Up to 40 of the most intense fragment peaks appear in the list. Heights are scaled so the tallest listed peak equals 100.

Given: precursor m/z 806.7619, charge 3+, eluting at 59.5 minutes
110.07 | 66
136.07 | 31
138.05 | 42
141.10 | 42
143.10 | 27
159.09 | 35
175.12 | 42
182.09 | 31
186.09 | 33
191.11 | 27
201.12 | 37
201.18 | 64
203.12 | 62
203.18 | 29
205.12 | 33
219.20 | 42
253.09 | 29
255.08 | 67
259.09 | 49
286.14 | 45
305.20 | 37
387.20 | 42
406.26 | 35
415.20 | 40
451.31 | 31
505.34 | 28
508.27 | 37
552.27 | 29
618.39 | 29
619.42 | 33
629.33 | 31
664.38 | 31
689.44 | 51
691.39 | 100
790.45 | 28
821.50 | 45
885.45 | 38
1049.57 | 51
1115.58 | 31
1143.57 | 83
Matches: no peptide assigned
Neutral mass: 2417.264 Da

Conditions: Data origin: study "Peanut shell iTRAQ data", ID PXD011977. The material is from Arachis hypogaea. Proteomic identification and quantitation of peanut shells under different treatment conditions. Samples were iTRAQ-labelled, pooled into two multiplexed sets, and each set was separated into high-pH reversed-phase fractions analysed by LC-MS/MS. Proteins were proteolysed with trypsin. Instrument for these spectra: TripleTOF 5600.